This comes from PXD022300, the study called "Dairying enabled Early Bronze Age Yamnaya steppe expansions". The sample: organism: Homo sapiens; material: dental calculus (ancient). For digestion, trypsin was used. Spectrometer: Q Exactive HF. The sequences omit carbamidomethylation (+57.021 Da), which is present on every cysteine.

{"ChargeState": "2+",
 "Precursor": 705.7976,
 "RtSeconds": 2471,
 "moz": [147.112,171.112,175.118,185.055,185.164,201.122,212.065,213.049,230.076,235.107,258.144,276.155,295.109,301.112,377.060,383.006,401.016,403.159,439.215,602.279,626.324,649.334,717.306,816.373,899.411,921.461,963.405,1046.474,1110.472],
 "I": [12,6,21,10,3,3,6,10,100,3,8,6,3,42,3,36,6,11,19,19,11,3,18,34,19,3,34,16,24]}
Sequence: DNAFM(ox)VDYYEK
Assignment confidence: tentative, 60%
Alternative assignments: DNAYMVDYYEK [speculative, 35%]
Measured neutral mass: 1409.581 Da
Ion assignments under the best match:
y1	147.112
b2-H2O	212.065
b2-NH3	213.049
b2	230.076
y2-H2O	258.144
y2	276.155
FM(ox) internal	295.109
b3	301.112
y3	439.215
y4	602.279
y5	717.306
y6	816.373
y7-CH4SO	899.411
y7	963.405
y8-CH4SO	1046.474
y8	1110.472